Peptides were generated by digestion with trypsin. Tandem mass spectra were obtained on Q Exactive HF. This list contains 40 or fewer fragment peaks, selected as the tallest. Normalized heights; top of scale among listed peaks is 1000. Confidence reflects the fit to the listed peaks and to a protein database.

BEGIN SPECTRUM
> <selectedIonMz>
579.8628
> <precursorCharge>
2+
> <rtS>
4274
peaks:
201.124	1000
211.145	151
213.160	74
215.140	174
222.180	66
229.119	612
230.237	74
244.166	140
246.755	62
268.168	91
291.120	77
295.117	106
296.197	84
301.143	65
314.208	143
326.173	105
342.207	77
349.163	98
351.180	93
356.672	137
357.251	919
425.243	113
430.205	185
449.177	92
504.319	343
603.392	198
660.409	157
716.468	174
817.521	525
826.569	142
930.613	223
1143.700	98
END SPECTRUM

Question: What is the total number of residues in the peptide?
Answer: Its length is 10 residues.

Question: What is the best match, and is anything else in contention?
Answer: DLLTIVFPLK (confidence 99%)

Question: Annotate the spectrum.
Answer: {"201.124": "a2", "211.145": "internal-PL", "213.160": "internal-IV", "215.140": "internal-LT", "229.119": "b2", "314.208": "a3", "342.207": "b3", "357.251": "y3", "425.243": "b4-H2O", "504.319": "y4", "603.392": "y5", "716.468": "y6", "817.521": "y7", "930.613": "y8"}

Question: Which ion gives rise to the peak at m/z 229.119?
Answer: The peak at m/z 229.119 is the ion b2, which here means the first 2 residues (DL), charge 1+.

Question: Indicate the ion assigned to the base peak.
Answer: That peak, m/z 201.124, is a2: the first 2 residues (DL), charge 1+, minus CO.

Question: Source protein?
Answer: Uncharacterized protein LOC113516465 (LOC113516465, A0A6J1WNJ3), residues 144 to 153; it is shared, with other genes numbering 1.

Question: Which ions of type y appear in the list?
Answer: y3, y4, y5, y6, y7 and y8.